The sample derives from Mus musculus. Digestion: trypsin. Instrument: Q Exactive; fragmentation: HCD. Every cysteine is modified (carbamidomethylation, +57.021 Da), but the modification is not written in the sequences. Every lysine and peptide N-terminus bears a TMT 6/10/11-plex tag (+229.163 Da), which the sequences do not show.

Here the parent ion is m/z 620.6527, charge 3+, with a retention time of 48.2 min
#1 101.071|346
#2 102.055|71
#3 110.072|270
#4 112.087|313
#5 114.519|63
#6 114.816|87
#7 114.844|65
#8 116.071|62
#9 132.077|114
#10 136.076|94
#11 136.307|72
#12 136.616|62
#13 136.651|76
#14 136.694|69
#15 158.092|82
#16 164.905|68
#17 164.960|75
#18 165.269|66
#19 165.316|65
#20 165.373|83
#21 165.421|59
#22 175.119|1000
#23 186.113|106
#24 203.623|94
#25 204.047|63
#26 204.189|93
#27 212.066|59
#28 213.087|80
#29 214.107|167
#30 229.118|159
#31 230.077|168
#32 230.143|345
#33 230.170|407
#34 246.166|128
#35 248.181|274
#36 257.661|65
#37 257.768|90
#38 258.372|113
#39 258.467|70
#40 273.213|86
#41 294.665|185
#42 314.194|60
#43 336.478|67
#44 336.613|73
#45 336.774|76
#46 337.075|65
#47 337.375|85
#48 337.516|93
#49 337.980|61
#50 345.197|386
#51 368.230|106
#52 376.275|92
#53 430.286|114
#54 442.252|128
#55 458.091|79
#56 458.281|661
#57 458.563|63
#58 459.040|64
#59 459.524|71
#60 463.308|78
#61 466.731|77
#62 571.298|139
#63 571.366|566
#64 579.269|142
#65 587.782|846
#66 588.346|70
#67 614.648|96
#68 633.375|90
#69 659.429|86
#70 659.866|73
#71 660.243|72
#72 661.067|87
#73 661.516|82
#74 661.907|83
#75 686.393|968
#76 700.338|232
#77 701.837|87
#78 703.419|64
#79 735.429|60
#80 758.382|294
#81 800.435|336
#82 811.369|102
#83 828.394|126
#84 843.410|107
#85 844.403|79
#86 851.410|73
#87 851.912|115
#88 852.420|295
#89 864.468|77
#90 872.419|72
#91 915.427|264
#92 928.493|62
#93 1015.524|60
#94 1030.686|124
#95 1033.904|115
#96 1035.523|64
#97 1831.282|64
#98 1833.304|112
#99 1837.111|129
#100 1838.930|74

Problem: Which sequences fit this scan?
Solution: DLLDNQSQEEQRR, 0.99

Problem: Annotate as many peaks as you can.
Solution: 101.071 -> Imm-Q, 102.055 -> Imm-E, 112.087 -> Imm-R-NH3, 158.092 -> y(1)-NH3, 175.119 -> y(1), 229.118 -> internal LD, 230.077 -> internal DN, 230.143 -> y(3)^2, 230.170 -> tag ion, 294.665 -> y(4)^2, 314.194 -> y(2)-NH3, 345.197 -> b(1), 430.286 -> a(2), 442.252 -> y(3)-NH3, 458.281 -> b(2), 466.731 -> y(7)^2, 571.298 -> y(4)-NH3, 571.366 -> b(3), 579.269 -> y(9)-NH3^2, 587.782 -> y(9)^2, 614.648 -> precursor-H2O^3, 686.393 -> b(4), 700.338 -> y(5)-NH3, 701.837 -> y(11)^2, 758.382 -> y(12)^2, 800.435 -> b(5), 828.394 -> y(6)-NH3, 843.410 -> b(12)^2, 915.427 -> y(7)-NH3, 928.493 -> b(6), 1015.524 -> b(7)

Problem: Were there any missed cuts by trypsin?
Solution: Count: 1. Location: after R12.